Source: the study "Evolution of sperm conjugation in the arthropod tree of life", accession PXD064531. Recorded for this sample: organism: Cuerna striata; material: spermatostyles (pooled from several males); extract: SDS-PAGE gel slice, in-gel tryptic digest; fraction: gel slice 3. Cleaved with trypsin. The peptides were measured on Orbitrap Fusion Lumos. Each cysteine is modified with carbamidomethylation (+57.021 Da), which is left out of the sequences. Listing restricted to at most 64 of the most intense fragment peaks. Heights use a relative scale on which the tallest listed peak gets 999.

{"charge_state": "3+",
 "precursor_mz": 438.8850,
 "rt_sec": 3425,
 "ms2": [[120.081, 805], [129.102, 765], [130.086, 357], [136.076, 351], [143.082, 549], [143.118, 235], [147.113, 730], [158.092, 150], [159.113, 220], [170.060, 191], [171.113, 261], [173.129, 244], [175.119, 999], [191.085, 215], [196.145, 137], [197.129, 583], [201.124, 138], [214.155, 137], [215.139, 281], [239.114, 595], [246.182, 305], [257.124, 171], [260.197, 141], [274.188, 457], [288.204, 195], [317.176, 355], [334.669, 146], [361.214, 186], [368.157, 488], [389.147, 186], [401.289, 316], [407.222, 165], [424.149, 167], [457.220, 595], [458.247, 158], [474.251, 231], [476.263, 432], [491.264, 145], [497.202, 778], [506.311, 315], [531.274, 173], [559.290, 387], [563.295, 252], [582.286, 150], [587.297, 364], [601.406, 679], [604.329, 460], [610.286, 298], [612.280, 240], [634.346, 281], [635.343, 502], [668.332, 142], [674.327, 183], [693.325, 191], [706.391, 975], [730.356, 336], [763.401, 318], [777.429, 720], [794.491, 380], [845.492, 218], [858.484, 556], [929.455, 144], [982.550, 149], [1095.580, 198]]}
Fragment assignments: 158.092 y1-NH3+, 175.119 y1+, 239.114 b2+, 274.188 y2+, 368.157 b3+, 474.251 y7++, 476.263 y3+, 497.202 b4+, 582.286 a5+, 587.297 y4-NH3+, 610.286 b5+, 693.325 b6-H2O+
What it could be:
1. THEELTQW(+15.99)VR (90%)
Formula: C57H87N17O19
Cleavages seen: 7 of 9
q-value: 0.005